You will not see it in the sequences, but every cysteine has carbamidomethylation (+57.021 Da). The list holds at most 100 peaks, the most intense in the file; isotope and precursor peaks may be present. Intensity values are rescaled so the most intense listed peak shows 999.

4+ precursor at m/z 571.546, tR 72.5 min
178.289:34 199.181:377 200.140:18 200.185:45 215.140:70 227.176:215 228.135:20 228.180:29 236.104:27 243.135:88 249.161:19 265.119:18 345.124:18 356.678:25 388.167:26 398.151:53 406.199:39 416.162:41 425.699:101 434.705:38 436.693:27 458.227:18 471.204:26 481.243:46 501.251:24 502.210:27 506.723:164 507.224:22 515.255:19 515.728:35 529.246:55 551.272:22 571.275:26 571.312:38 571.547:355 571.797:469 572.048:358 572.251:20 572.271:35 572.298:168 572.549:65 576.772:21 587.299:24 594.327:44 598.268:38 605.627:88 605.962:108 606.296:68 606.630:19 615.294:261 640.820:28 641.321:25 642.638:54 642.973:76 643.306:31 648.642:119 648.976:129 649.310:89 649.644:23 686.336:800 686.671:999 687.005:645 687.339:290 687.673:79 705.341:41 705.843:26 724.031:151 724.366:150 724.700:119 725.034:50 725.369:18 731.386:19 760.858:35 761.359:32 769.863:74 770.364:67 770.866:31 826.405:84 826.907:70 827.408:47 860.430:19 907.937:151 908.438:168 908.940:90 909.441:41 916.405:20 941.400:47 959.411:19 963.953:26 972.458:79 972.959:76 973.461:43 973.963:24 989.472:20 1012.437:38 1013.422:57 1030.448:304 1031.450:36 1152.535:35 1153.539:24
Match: LLLEYLEEKYEEHLYE[Methyl]R
Conf.: good
PTMs: methylation on E16 | Calculated mass: 2282.1471 Da | Share of listed intensity explained: 78% | Bond coverage: 14 of 16 | Neutral mass: 2282.155 Da
Fragment ions:
199.181	a2
200.185	a2 iso1
215.140	internal-LE-CO
227.176	b2
228.180	b2 iso1
243.135	internal-LE
406.199	internal-LEY
481.243	y3
551.272	y12(3+)
571.547	precursor(4+)
571.797	precursor(4+) iso1
572.048	precursor(4+) iso2
572.298	precursor(4+) iso3
576.772	y8(2+)
594.327	y4
605.627	y13(3+)
605.962	y13(3+) iso1
606.296	y13(3+) iso2
606.630	y13(3+) iso3
640.820	y9(2+)
641.321	y9(2+) iso1
648.642	y14(3+)
648.976	y14(3+) iso1
649.310	y14(3+) iso2
649.644	y14(3+) iso3
686.336	y15(3+)
686.671	y15(3+) iso1
687.005	y15(3+) iso2
687.339	y15(3+) iso3
705.341	y10(2+)
705.843	y10(2+) iso1
724.031	y16(3+)
724.366	y16(3+) iso1
724.700	y16(3+) iso2
725.034	y16(3+) iso3
731.386	y5
760.858	y11-H2O(2+)
761.359	y11-H2O(2+) iso1
769.863	y11(2+)
770.364	y11(2+) iso1
770.866	y11(2+) iso2
826.405	y12(2+)
826.907	y12(2+) iso1
827.408	y12(2+) iso2
860.430	y6
907.937	y13(2+)
908.438	y13(2+) iso1
908.940	y13(2+) iso2
909.441	y13(2+) iso3
963.953	y14-NH3(2+)
972.458	y14(2+)
972.959	y14(2+) iso1
973.461	y14(2+) iso2
973.963	y14(2+) iso3
989.472	y7
1152.535	y8
1153.539	y8 iso1

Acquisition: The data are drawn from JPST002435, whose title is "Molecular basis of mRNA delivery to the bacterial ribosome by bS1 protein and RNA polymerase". Sampled organism(s): Escherichia coli. Sample conditions: fraction: peptide SEC fraction 8. Proteins were subjected to digestion with trypsin. The spectra come from Orbitrap Fusion Lumos, and fragmentation was by HCD.